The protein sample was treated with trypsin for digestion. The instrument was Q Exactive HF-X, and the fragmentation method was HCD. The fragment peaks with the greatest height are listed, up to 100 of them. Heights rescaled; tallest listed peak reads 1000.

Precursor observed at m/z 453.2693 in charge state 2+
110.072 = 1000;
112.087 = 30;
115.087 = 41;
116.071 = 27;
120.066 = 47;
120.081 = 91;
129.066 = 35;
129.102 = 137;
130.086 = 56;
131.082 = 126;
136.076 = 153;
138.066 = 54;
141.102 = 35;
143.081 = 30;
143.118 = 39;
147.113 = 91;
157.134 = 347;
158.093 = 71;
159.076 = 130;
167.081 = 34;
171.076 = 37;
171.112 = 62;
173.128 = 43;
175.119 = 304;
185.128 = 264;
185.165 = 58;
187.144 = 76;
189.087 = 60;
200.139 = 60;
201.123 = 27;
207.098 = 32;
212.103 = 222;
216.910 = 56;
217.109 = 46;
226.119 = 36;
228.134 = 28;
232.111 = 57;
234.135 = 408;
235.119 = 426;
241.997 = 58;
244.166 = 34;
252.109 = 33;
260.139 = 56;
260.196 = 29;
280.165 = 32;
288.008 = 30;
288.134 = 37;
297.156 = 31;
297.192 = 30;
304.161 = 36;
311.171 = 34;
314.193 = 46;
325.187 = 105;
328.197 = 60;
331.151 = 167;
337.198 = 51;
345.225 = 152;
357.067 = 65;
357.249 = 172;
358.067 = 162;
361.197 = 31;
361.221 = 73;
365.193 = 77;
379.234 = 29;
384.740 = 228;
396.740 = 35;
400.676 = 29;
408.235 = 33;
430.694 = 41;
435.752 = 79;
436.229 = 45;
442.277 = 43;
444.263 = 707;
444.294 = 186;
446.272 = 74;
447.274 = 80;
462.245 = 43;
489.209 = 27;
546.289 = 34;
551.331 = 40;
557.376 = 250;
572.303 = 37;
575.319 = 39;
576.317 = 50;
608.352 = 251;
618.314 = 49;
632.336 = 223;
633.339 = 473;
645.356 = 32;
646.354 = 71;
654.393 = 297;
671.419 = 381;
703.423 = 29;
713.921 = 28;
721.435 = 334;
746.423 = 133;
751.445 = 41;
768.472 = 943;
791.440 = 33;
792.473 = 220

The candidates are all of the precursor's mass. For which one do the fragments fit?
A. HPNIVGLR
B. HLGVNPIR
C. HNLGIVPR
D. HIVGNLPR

Answer: A (HPNIVGLR).

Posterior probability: 99%
Assigned peaks: {"110.072": "H immonium", "112.087": "R-NH3 immonium", "143.118": "internal-GL-CO", "158.093": "y1-NH3+", "171.112": "internal-GL", "175.119": "y1+", "200.139": "internal-NI-CO", "212.103": "internal-PN", "217.109": "b2-H2O+", "228.134": "internal-NI", "235.119": "b2+", "325.187": "internal-PNI", "328.197": "y3-NH3+", "331.151": "b3-H2O+", "345.225": "y3+", "384.740": "y7++", "444.263": "prec-H2O++", "444.294": "y4+", "462.245": "b4+", "557.376": "y5+", "654.393": "y6-NH3+", "671.419": "y6+", "751.445": "y7-NH3+", "768.472": "y7+"}